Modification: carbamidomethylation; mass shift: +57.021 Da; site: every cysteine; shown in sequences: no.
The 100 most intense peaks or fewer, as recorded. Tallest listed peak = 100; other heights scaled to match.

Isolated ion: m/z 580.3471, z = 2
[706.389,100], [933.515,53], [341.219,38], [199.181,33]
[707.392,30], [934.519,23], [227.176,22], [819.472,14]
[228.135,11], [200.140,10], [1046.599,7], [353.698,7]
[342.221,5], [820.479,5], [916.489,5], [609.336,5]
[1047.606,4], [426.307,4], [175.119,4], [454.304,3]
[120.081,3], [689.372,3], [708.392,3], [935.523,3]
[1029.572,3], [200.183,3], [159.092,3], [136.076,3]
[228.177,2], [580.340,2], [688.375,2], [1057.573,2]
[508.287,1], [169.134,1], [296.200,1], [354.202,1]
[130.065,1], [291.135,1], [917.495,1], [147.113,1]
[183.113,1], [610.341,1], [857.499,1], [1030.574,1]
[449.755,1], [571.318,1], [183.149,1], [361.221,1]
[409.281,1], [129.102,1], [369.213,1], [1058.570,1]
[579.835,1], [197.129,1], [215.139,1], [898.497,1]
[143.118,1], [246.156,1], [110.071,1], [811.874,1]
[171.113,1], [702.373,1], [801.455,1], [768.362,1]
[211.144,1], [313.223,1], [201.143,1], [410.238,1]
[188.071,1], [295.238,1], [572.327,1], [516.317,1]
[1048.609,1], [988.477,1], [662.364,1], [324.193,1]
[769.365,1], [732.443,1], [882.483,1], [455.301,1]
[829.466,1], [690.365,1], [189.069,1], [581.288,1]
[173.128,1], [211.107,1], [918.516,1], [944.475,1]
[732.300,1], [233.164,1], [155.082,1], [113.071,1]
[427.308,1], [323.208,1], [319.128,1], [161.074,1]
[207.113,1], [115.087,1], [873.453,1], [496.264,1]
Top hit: ILNLPTFSVR (confidence 99%)
Mods: none | Theoretical neutral mass: 1158.6761 Da | Cleavages seen: 8 of 9 | Taxon: Mus musculus | Precursor neutral mass: 1158.680 Da
Marked peaks: 120.081 = immonium F | 175.119 = y(1)+ | 183.149 = internal LP-CO | 199.181 = a(2)+ | 200.140 = internal LN-CO | 200.183 = a(2)+ M+1 | 201.143 = internal LN-CO M+1 | 211.144 = internal LP | 227.176 = b(2)+ | 228.135 = internal LN | 228.177 = b(2)+ M+1 | 313.223 = a(3)+ | 323.208 = b(3)-H2O+ | 324.193 = b(3)-NH3+ | 341.219 = b(3)+ | 342.221 = b(3)+ M+1 | 353.698 = y(6)++ | 354.202 = y(6)++ M+1 | 361.221 = y(3)+ | 410.238 = y(7)++ | 426.307 = a(4)+ | 427.308 = a(4)+ M+1 | 454.304 = b(4)+ | 508.287 = y(4)+ | 609.336 = y(5)+ | 610.341 = y(5)+ M+1 | 688.375 = y(6)-H2O+ | 706.389 = y(6)+ | 707.392 = y(6)+ M+1 | 708.392 = y(6)+ M+2 | 801.455 = y(7)-H2O+ | 819.472 = y(7)+ | 820.479 = y(7)+ M+1 | 916.489 = y(8)-NH3+ | 917.495 = y(8)-NH3+ M+1 | 933.515 = y(8)+ | 934.519 = y(8)+ M+1 | 935.523 = y(8)+ M+2 | 1029.572 = y(9)-NH3+ | 1030.574 = y(9)-NH3+ M+1 | 1046.599 = y(9)+ | 1047.606 = y(9)+ M+1 | 1048.609 = y(9)+ M+2

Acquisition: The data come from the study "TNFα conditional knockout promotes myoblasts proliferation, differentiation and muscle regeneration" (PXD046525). This sample is of Mus musculus origin. Recorded for this sample: material: primary myoblasts; genotype: floxed control (Tnf flox); time: 2 days differentiation; extract: cytoplasmic protein fraction. Proteins were cut into peptides with trypsin. Acquisition details: instrument Orbitrap Exploris 480, fragmentation HCD.